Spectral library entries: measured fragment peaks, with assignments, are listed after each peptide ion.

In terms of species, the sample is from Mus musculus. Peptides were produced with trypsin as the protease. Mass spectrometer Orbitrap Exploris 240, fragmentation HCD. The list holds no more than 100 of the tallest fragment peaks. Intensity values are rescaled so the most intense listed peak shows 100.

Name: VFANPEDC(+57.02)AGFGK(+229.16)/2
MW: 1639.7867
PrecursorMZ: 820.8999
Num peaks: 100
120.081 48 imm F
133.043 2 imm C(cam)
134.399 2
141.066 6
141.102 2
158.092 3 AN-CO internal
169.061 2
169.097 7
173.149 2
176.159 2
184.108 1 NP-CO internal
186.087 6 AN internal
191.117 5 FA-CO internal
195.076 3
199.107 14 PE-CO internal
212.103 4 NP internal
219.112 8 FA internal
219.140 2
219.149 60 a2+
227.102 18 PE internal
230.170 27 cleaved tag
232.074 2 C(+57.02)A internal
240.134 2
247.144 61 b2+
256.092 2
276.064 2 DC(+57.02) internal
288.134 3
289.096 2 C(+57.02)AG internal
299.139 5
300.170 3 b3-H2O+
305.160 2
307.092 3
313.243 2
315.259 2
316.165 2
318.181 19 b3+
324.119 5 PED-H2O internal
330.269 2
333.155 9 FAN internal
341.145 4 NPE internal
342.129 33 PED internal
343.254 2
347.101 2 DC(+57.02)A internal
359.155 5
361.151 2
376.275 18 y1+
387.096 3
387.202 9
395.155 2
404.122 1 DC(+57.02)AG internal
404.228 2 a4+
411.151 4
415.197 2 b4-NH3+
422.119 2
432.224 3 b4+
432.293 2
433.296 66 y2+
439.145 2
456.173 3 NPED internal
472.296 2
474.164 6
482.186 3
502.159 9 PEDC(+57.02) internal
512.248 2 b5-NH3+
545.201 5
550.782 2
573.196 5 PEDC(+57.02)A internal
580.365 31 y3+
587.280 5
596.286 5 y9-H2O++
602.349 2
605.290 15 y9++
630.219 2 PEDC(+57.02)AG internal
636.383 3
637.386 100 y4+
641.293 2 b6-NH3+
708.423 51 y5+
749.290 4
811.943 2
851.427 2 y6-NH3+
868.453 49 y6+
965.467 3 y7-H2O+
980.414 2
983.480 43 y7+
993.464 2
1054.458 1
1094.514 7 y8-H2O+
1112.521 18 y8+
1122.508 4
1191.565 4 y9-H2O+
1208.572 2
1209.576 58 y9+
1298.641 2
1306.595 2 y10-NH3+
1323.614 4 y10+
1334.586 2
1394.657 3 y11+
1405.625 3
1483.769 2
1552.691 2
ID confidence: 0.99

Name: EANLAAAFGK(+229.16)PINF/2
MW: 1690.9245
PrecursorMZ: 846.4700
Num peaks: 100
110.071 25
115.086 4
120.081 16 imm F
136.076 28
141.102 4
143.081 7
155.081 14
169.097 4
173.092 11 a2+
183.076 25 b2-H2O+
183.112 5
183.149 27
185.128 7
186.087 16
200.139 17
201.087 28 b2+
211.144 19
221.092 5
227.102 5
228.134 27
230.170 100 cleaved tag
237.123 4
246.075 6
248.181 4
252.098 5
254.149 6
263.102 14 y2-NH3+
272.124 9
280.129 19 y2+
282.144 8
297.119 70 b3-H2O+
299.171 20 ANL internal
313.243 11
315.130 66 b3+
325.187 25 PIN internal
326.171 8
341.145 16
353.181 17
365.181 6
370.208 9 ANLA internal
376.275 16
382.208 15
383.193 5
386.167 6
396.224 5
400.218 12 a4+
410.203 19 b4-H2O+
415.286 39
424.218 8
428.213 14 b4+
436.219 7
454.229 11
464.213 6
471.256 4 a5+
481.240 12 b5-H2O+
482.223 10 b5-NH3+
490.265 19 y4+
499.251 10 b5+
525.265 9
534.360 9
552.278 4 b6-H2O+
553.260 9 b6-NH3+
562.355 33 FGK(+229.16) internal
570.287 7 b6+
589.323 5
605.397 11
625.423 7 GK(+229.16)PI internal
633.392 38 AFGK(+229.16) internal
676.355 6
676.433 19
704.428 43
739.464 9
740.448 6
744.496 6
747.471 10
772.493 7
775.466 30
815.529 4
831.474 5
836.509 6
843.529 6
844.441 5
862.452 6
886.534 6
887.515 9 y6-NH3+
888.553 5
904.544 51 y6+
914.568 8
957.567 5
958.551 4
985.605 4
1028.606 7
1029.592 7
1051.612 43 y7+
1099.644 5
1122.650 31 y8+
1174.678 9 a10+
1193.688 33 y9+
1202.676 6 b10+
1264.723 18 y10+
ID confidence: 0.99

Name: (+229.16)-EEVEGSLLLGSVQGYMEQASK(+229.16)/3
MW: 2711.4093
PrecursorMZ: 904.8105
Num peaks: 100
110.071 20
120.081 14
120.734 3
133.043 3
136.076 14 imm Y
159.091 3
159.113 4 SV-CO internal
171.113 7 LG internal
175.119 5
186.087 8 QG internal
187.107 3 SV internal
197.128 9
198.123 3
199.108 4
199.181 4 LL-CO internal
215.139 3
221.092 3 GY internal
226.118 5
227.175 4 LL internal
228.134 5 VQ internal
230.169 27 cleaved tag
240.098 4 EQ-H2O internal
240.134 9 GSL-H2O internal
248.180 4
258.108 3 EQ internal
258.145 4 GSL internal
261.090 6 ME internal
285.156 4 VQG internal
332.123 3
349.150 8 QGY internal
353.218 3
358.687 3
359.213 3 b1+
376.276 31 y1+
389.149 4 MEQ internal
416.716 4
421.708 14
430.714 9
463.308 53 y2+
478.250 29
487.256 13
534.345 46 y3+
543.798 21
559.331 3 a3+
563.338 4
587.324 19 b3+
600.339 8
631.346 7
644.392 3 y4-H2O+
645.377 9 y4-NH3+
650.331 7
662.404 32 y4+
716.367 22 b4+
726.393 3
727.396 3
744.429 6
773.386 14 b5+
773.444 6
791.446 40 y5+
806.462 8
814.440 8
832.424 7 a6+
838.962 4
841.416 3
842.410 38 b6-H2O+
860.420 69 b6+
876.466 8
877.466 9
893.453 3
894.451 4
896.395 6
922.487 33 y6+
945.508 12 a7+
955.494 25 b7-H2O+
973.504 100 b7+
1027.486 4
1058.591 4 a8+
1085.549 13 y7+
1086.589 72 b8+
1111.484 4
1125.553 4 y8-NH3+
1127.540 3
1142.572 42 y8+
1198.577 3
1199.674 24 b9+
1252.621 3 y9-H2O+
1253.605 12 y9-NH3+
1256.695 9 b10+
1270.629 21 y9+
1283.608 3
1284.608 4
1285.612 7
1325.714 15 b11-H2O+
1343.724 8 b11+
1369.697 5 y10+
1383.677 5
1385.677 5
1424.792 5 b12-H2O+
1498.764 3
1513.753 7 y12+
ID confidence: 0.99

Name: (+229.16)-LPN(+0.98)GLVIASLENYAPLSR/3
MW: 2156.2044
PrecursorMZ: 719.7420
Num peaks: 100
110.071 9
112.087 2 imm R-NH3
120.081 5
136.075 12 imm Y
157.133 3 IA-CO internal
158.092 3 y1-NH3+
159.076 2 AS internal
159.091 2
169.097 3 AP internal
173.128 8 SL-CO internal
175.119 13 y1+
183.149 5 PL-CO internal
185.128 3 IA internal
185.165 4 LV-CO internal
201.123 5 SL internal
202.118 2
211.144 4 PL internal
213.159 2 LV internal
215.138 2 LE-CO internal
217.133 2
226.082 2 EN-H2O internal
230.170 9 cleaved tag
236.647 2 y4++
243.133 3 LE internal
244.093 3 EN internal
245.124 5 y2-NH3+
250.119 2 NY-CO internal
254.150 14 IAS-H2O internal
262.151 4 y2+
272.160 3 IAS internal
278.113 3 NY internal
298.176 3 PLS internal
315.259 5 a1+
330.166 2 SLE internal
340.185 3
343.254 21 b1+
349.150 2 NYA internal
355.197 2
357.176 2 LEN internal
361.150 2
363.223 4
376.275 4
383.192 3 PN(+0.98)GL internal
389.145 2
401.202 1 ASLE internal
412.254 2
412.757 9
447.312 4
454.264 3
455.261 14 y4-NH3+
469.299 7
472.287 43 y4+
482.260 5 PN(+0.98)GLV internal
504.817 2
525.313 2 y5-H2O+
526.295 3 y5-NH3+
543.324 29 y5+
555.334 25 b3+
562.338 2
570.052 2
589.061 3
595.345 3 PN(+0.98)GLVI internal
610.376 3
612.355 29 b4+
618.326 3
666.381 2
697.445 11 a5+
706.387 17 y6+
724.439 1
725.439 84 b5+
748.438 2
782.905 3
783.405 3
796.513 12 a6+
803.404 5 y7-NH3+
820.430 33 y7+
823.504 3
824.507 100 b6+
831.399 2
883.589 2
909.595 2 a7+
931.462 5 y8-H2O+
932.451 7 y8-NH3+
937.592 15 b7+
949.472 32 y8+
960.439 3
1000.638 1
1008.629 9 b8+
1045.536 2 y9-NH3+
1062.557 7 y9+
1077.650 14 b9-H2O+
1095.659 6 b9+
1131.578 2 y10-H2O+
1132.565 4 y10-NH3+
1149.589 19 y10+
1202.614 2 y11-H2O+
1203.606 4 y11-NH3+
1220.626 16 y11+
1316.697 2
1333.708 5 y12+
ID confidence: 0.98

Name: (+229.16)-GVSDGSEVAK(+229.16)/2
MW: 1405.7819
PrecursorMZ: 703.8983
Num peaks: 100
110.071 3
113.505 2
136.076 2
138.742 3
138.853 2
138.965 3
139.077 3
139.188 4
156.123 2
157.132 2
158.092 2
159.133 2
173.149 9
175.119 5
175.156 2
176.160 5
186.153 5
188.159 6
229.167 3
230.170 94 cleaved tag
248.181 2
259.197 5 a1+
274.187 3
287.191 31 b1+
293.194 2
301.207 2
313.244 2
358.265 32 a2+
376.276 57 y1+
386.260 32 b2+
429.302 2 y2-H2O+
445.296 4 a3+
446.308 2
447.313 42 y2+
458.151 2
473.292 14 b3+
490.318 3
491.301 3
514.300 2
515.299 3
516.334 5
531.344 3
546.381 34 y3+
557.219 2
570.309 2 b4-H2O+
587.314 3
588.319 100 b4+
603.995 2
625.333 3
626.340 3
645.340 14 b5+
645.378 2
657.412 2 y4-H2O+
661.350 2
663.354 2
664.361 2
667.878 2
675.423 13 y4+
680.390 2
685.890 2
688.892 6
694.893 28 p-H2O++
714.362 2 b6-H2O+
732.372 16 b6+
762.456 10 y5+
792.424 2
801.468 2 y6-H2O+
819.477 84 y6+
833.420 15 a7+
843.403 6 b7-H2O+
861.345 2
861.415 61 b7+
916.492 4 y7-H2O+
932.492 8 a8+
934.504 16 y7+
942.467 2 b8-H2O+
960.483 46 b8+
1003.526 6 y8-H2O+
1013.514 3 b9-H2O+
1021.535 37 y8+
1031.521 31 b9+
1048.541 3
1049.531 14
1090.538 3
1092.530 2
1096.557 2
1120.607 9 y9+
1159.612 2
1177.627 27
1184.016 2
1219.642 4
1221.648 3
1230.651 6
1231.649 10
1234.655 11
1247.657 2
1248.665 68
1249.664 89
1251.672 75
1252.672 95
ID confidence: 0.99